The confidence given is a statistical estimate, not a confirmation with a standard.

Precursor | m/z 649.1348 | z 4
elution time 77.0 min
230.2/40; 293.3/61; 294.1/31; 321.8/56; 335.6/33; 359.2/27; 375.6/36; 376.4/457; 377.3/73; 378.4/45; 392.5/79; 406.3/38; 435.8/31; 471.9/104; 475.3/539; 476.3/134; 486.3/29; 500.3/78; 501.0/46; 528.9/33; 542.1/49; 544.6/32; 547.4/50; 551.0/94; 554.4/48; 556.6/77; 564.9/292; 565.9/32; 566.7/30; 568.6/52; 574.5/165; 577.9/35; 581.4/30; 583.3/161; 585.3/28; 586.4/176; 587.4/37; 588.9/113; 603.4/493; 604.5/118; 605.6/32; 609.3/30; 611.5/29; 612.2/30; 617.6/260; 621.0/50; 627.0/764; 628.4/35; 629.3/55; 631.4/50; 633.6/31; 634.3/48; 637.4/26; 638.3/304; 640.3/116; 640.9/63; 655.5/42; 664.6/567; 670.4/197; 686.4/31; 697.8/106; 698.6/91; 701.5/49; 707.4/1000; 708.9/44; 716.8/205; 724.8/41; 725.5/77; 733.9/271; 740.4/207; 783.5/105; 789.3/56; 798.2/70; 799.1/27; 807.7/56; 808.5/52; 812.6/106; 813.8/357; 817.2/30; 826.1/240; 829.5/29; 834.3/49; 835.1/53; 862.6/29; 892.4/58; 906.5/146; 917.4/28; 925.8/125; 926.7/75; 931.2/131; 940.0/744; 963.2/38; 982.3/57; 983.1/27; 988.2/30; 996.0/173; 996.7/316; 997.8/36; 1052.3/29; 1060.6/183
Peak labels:
376.4 y1
377.3 y1 isotope
471.9 b10(3+)
475.3 y2
476.3 y2 isotope
564.9 b8(2+)
586.4 y3-NH3
587.4 y3-NH3 isotope
603.4 y3
604.5 y3 isotope
627.0 b15(3+)
664.6 b16(3+)
670.4 b4
707.4 b10(2+) or b17(3+)
716.8 y4
733.9 y11(2+)
740.4 b18(3+)
783.5 b5
812.6 y5-NH3
829.5 y5
906.5 y14(2+)
940.0 b15(2+)
996.0 b16(2+)
Best candidate: [TMT6plex]-RGQVISEEQRPGTPLLQVK[TMT6plex] 99%
Formula: C108[13C]8H199N31[15N]2O33 | Calculated monoisotopic mass: 2592.5117 Da | Matched intensity: 56% | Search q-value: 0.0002 | Neutral mass: 2592.510 Da

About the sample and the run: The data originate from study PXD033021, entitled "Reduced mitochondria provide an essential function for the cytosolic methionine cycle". Sample from Paratrimastix pyriformis. Conditions of this sample: material: cells; tmt channels: differential centrifugation subcellular fractions (LOPIT). Proteolytic enzyme: trypsin. The instrument was Orbitrap Fusion, and the fragmentation method was CID. Fragment masses are of low resolution, good to about 0.5 m/z.